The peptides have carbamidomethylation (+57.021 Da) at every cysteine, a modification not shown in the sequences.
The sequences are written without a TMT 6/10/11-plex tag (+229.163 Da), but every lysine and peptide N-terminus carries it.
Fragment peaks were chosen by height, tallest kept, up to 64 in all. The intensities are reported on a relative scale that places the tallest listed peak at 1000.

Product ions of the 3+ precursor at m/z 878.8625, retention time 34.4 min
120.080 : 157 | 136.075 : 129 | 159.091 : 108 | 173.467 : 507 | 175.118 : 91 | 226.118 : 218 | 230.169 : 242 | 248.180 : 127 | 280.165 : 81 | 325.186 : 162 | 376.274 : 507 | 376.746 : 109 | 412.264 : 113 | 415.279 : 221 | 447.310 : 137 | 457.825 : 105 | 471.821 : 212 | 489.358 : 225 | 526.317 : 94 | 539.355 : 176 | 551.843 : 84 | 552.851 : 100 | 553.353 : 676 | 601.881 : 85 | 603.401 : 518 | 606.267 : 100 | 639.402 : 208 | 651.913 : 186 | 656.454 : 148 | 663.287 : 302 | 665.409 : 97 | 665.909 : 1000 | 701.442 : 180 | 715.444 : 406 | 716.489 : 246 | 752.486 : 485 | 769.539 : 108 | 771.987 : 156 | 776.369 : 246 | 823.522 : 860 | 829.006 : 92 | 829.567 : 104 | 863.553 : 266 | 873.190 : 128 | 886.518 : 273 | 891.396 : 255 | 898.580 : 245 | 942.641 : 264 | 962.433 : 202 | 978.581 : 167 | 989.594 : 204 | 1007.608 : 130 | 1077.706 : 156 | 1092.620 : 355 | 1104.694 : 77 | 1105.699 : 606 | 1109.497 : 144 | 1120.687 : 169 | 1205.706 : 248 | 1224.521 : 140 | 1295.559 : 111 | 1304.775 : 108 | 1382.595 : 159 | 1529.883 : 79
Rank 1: KLELYPQVLNDFINLK 0.99
PTMs: only the fixed ones; Formula: C116[13C]12H207N24[15N]3O31; Calculated monoisotopic mass: 2633.5765 Da; Precursor error: -4.1 ppm; Intensity explained: 54%; Protein: Mediator of RNA polymerase II transcription subunit 14 (CTHT_0057660, G0SCL5); Location: 178-193; Species: Chaetomium thermophilum; Observed mass: 2633.566 Da; Order not shown by the fragments: K1-E3
Fragment ions: {"F immonium": 120.080, "Y immonium": 136.075, "PQ internal": 226.118, "cleaved tag": 230.169, "PQV internal": 325.186, "y1": 376.274, "b3++": 415.279, "b4++": 471.821, "y2": 489.358, "b5++": 553.353, "b6++": 601.881, "y3": 603.401, "b7++": 665.909, "b8++": 715.444, "y4": 716.489, "b9++": 771.987, "b10++": 829.006, "y5": 863.553, "p-NH3+++": 873.190, "b11++": 886.518, "b4": 942.641, "y6": 978.581, "a5": 1077.706, "y7": 1092.620, "b5": 1105.699, "y8": 1205.706, "y9": 1304.775, "y11": 1529.883}

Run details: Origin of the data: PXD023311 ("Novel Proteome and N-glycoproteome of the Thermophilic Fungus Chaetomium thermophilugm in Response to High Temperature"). The sample originates from Thermochaetoides thermophila. Sample details: strain: CGMCC 3.17990; material: mycelium; medium: CCM medium; time: 3 days growth; temperature: 30, 50 and 55 °C mixed in one TMT set; fraction: 7. Cleavage enzyme: trypsin. MS instrument: Q Exactive Plus | fragmentation: HCD.